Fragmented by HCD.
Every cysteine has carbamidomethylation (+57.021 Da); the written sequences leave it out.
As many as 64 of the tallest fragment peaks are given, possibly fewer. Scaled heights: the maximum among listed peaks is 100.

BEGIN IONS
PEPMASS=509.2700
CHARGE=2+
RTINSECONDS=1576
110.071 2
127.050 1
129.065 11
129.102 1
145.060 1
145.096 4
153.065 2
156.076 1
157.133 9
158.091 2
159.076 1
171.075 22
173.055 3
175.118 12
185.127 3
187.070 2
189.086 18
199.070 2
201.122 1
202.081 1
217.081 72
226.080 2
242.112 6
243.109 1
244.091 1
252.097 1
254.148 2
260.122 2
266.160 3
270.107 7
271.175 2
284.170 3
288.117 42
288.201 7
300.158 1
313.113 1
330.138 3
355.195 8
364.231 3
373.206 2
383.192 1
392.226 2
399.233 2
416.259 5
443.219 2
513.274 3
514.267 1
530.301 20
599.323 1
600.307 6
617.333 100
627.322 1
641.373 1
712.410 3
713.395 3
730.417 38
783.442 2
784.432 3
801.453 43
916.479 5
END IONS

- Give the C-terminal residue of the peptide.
  Arginine, R.

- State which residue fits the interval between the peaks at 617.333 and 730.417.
  Measured gap 113.084 versus residue mass 113.084: a match to leucine or isoleucine (L/I).

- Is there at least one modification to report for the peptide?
  None.

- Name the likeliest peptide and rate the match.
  {"TDALSNQLR": "90%"}

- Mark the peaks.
  internal-AL-CO: 157.133
y1-NH3+: 158.091
internal-DA-CO: 159.076
y1+: 175.118
internal-AL: 185.127
internal-DA: 187.070
a2+: 189.086
b2-H2O+: 199.070
internal-LS: 201.122
internal-SN: 202.081
b2+: 217.081
internal-NQ: 243.109
a3+: 260.122
b3-H2O+: 270.107
y2-NH3+: 271.175
b3+: 288.117
y2+: 288.201
internal-SNQ: 330.138
b4-H2O+: 383.192
y7-H2O++: 392.226
y3-NH3+: 399.233
y3+: 416.259
internal-LSNQ: 443.219
y4-NH3+: 513.274
y4+: 530.301
y5-H2O+: 599.323
y5-NH3+: 600.307
y5+: 617.333
y6-H2O+: 712.410
y6-NH3+: 713.395
y6+: 730.417
y7-H2O+: 783.442
y7-NH3+: 784.432
y7+: 801.453
y8+: 916.479

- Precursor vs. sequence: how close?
  The m/z calculates to 509.2698, so the error is +0.4 ppm.

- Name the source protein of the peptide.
  RIB43A-like with coiled-coils protein 1 (RIBC1, Q8N443), residues 181 to 189.